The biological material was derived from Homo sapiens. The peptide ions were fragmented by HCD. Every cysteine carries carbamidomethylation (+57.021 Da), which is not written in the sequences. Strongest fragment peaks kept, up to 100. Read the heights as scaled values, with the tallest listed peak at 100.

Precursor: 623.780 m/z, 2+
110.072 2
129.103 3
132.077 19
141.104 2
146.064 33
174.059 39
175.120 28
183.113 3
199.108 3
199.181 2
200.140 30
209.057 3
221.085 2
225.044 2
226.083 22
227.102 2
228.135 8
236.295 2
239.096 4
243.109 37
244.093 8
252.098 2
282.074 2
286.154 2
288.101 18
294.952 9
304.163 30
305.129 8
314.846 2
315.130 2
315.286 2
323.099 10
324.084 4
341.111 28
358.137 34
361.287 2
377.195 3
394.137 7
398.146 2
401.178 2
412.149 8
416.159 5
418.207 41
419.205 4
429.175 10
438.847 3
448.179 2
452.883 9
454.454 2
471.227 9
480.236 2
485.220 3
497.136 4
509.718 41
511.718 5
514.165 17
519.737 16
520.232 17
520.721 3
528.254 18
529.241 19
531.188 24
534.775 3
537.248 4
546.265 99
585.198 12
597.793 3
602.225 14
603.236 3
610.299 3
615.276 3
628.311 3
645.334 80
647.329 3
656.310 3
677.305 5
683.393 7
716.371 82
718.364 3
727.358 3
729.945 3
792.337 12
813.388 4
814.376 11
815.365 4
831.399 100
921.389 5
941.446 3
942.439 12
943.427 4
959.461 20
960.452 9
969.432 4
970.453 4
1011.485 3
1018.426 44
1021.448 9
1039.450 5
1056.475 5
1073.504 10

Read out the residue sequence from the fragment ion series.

Neutral precursor mass: 1245.545 Da, from m/z 623.780 at charge 2+.

y ions: C-terminus first, starting mass water plus a proton (19.018):
y1 175.120: +156.102 = R
y2 304.163: +129.043 = E
y3 418.207: +114.044 = N
y4 546.265: +128.058 = Q
y5 645.334: +99.069 = V
y6 716.371: +71.037 = A
y7 831.399: +115.028 = D
y8 959.461: +128.062 = Q
y9 1073.504: +114.043 = N
Last y -> MH+ (whole peptide): 173.05 = M with the terminal +42.01

b ions in order from the N-terminus, measured from a proton (1.007):
b1 174.059: +173.052 = M with the terminal +42.01
b2 288.101: +114.042 = N
b3 416.159: +128.058 = Q
b4 531.188: +115.029 = D
b5 602.225: +71.037 = A

The matching peptide is [Acetyl]-MNQDAVQNER; 1245.541 Da is its calculated mass.

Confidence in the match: 0.99
Identified fragments: a1 = 146.064 | b1 = 174.059 | y1 = 175.120 | int. VQ-CO = 200.140 | int. VQ = 228.135 | int. NQ = 243.109 | int. QD = 244.093 | y2-H2O = 286.154 | b2 = 288.101 | y2 = 304.163 | int. QDA = 315.130 | int. NQD = 358.137 | b3-H2O = 398.146 | y3-NH3 = 401.178 | b3 = 416.159 | y3 = 418.207 | int. NQDA = 429.175 | y8-H2O^2+ = 471.227 | y8^2+ = 480.236 | b4-NH3 = 514.165 | y4-H2O = 528.254 | y4-NH3 = 529.241 | b4 = 531.188 | y9^2+ = 537.248 | y4 = 546.265 | b5-NH3 = 585.198 | b5 = 602.225 | y5-NH3 = 628.311 | y5 = 645.334 | y6 = 716.371 | y7-H2O = 813.388 | y7-NH3 = 814.376 | y7 = 831.399 | y8-H2O = 941.446 | y8-NH3 = 942.439 | y8 = 959.461 | y9-NH3 = 1056.475 | y9 = 1073.504